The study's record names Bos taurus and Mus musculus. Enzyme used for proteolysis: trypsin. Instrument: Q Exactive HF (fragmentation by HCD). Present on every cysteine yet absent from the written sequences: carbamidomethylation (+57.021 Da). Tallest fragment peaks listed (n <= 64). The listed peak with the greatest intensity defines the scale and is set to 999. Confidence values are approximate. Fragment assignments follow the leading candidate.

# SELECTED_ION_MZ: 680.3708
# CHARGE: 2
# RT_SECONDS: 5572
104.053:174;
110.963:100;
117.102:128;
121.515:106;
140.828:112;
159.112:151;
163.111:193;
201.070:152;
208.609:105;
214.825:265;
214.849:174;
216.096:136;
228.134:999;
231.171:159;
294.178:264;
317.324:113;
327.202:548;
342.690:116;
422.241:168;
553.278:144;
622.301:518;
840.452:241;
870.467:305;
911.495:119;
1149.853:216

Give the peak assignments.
{"231.171": "y2", "870.467": "y9", "228.134": "b2", "327.202": "b3", "840.452": "b8", "911.495": "b9", "294.178": "PPV internal", "422.241": "PPVGA internal", "553.278": "PPVGAM internal", "104.053": "imm(M)"}

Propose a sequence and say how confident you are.
VQVYPPVGAMSVL, confident, 99%

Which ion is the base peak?
m/z 228.134 is due to b2, that is, the first 2 residues (VQ), charge 1+.